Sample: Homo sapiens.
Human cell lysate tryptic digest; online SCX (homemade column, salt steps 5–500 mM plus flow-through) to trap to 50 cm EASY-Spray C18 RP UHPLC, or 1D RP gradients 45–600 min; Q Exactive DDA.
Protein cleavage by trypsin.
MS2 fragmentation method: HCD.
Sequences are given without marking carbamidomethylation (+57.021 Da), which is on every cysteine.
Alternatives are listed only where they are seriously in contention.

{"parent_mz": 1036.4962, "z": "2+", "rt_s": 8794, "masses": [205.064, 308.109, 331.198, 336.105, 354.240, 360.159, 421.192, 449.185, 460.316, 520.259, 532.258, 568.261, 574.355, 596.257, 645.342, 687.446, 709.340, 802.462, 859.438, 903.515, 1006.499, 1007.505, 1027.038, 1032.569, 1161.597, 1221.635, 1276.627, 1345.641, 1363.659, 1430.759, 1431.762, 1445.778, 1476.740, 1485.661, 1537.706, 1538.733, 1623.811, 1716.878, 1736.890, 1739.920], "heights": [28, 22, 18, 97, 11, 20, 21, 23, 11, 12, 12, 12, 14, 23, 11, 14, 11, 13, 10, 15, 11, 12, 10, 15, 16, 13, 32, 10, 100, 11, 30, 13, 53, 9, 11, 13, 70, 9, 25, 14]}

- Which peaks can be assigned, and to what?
  460.316 y4; 574.355 y5 +N; 687.446 y6 +L; 802.462 y7 +D; 903.515 y8 +T; 1032.569 y9 +E; 1161.597 y10 +E; 1276.627 y11 +D; 1363.659 y12 +S; 1476.740 y13 +L; 1623.811 y14 +F; 1736.890 y15 +I; 205.064 b2 +M(+15.99)G; 336.105 b3 +M; 449.185 b4 +I; 596.257 b5 +F; 709.340 b6 +L; 1345.641 y12-H2O; 532.258 b5-CH4SO; 645.342 b6-CH4SO; 308.109 a3; 421.192 a4; 568.261 a5

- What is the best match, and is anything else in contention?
  1. M(+15.99)GMIFLSDEETDLNSLIK	95%

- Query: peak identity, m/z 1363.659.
  m/z: 1363.659 | Ion: y12 | Description: the last 12 residues (SDEETDLNSLIK), charge 1+